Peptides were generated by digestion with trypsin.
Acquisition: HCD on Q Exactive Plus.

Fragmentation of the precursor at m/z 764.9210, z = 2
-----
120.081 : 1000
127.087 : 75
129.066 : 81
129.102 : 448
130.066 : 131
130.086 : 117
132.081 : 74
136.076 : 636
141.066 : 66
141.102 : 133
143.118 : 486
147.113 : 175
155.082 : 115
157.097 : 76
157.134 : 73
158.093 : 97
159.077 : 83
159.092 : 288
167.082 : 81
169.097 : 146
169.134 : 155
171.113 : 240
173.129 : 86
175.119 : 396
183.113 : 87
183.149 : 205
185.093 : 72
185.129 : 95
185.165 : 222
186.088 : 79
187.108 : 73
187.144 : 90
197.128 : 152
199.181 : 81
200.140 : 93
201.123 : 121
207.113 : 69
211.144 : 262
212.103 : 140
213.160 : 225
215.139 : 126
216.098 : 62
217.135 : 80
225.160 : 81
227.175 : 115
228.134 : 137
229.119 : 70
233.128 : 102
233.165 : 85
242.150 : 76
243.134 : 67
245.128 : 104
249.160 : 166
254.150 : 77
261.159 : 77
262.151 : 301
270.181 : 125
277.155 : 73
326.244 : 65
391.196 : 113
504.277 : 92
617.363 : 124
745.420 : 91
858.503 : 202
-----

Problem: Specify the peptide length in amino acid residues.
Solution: 14 residues long.

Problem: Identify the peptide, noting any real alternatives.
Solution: GITGDNLLQLLESR (confidence 99%)

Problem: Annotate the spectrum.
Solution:
143.118: a2
175.119: y1
262.151: y2
171.113: b2
858.503: y7
617.363: y5
391.196: y3
158.093: y1-NH3
504.277: y4
745.420: y6
254.150: b3-H2O

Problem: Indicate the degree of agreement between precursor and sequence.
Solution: The mass error is +1.2 ppm, as the calculated m/z is 764.9201.